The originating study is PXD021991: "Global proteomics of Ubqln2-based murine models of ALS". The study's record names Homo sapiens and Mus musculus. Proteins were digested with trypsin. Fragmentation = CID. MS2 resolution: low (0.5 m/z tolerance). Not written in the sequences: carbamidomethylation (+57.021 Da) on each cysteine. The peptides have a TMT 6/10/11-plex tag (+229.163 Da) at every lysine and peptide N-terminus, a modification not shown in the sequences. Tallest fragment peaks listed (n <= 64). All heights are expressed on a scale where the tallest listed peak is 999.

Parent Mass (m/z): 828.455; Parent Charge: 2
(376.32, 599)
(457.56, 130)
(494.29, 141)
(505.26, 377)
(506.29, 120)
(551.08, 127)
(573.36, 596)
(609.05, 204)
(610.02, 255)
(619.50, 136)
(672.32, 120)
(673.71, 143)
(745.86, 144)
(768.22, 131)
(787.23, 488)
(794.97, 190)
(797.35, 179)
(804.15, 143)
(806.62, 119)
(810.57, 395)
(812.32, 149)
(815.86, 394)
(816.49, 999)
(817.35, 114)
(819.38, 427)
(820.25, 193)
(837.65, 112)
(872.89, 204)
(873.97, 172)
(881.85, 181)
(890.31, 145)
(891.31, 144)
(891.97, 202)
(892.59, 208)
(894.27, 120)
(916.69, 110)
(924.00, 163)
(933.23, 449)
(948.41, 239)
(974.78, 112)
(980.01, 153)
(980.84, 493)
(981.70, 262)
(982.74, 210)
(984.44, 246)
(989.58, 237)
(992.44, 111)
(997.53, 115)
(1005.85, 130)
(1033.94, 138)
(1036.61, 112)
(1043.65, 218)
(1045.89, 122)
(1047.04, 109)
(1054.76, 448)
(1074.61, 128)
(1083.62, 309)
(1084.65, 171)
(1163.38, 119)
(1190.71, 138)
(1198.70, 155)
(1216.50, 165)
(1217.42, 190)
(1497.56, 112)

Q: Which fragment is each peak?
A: y1 = 376.32, y6 = 984.44, y7 = 1083.62, y8 = 1198.70, b3 = 573.36, b4 = 672.32, b7-H2O = 1074.61, y7 M+1 = 1084.65

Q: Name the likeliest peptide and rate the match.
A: DLDVFSWTSK
Certainty: 0.90

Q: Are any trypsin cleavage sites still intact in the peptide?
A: The peptide contains none.

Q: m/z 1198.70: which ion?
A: The signal at m/z 1198.70 corresponds to y8, namely the last 8 residues (DVFSWTSK), charge 1+.

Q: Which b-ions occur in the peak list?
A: b3 and b4.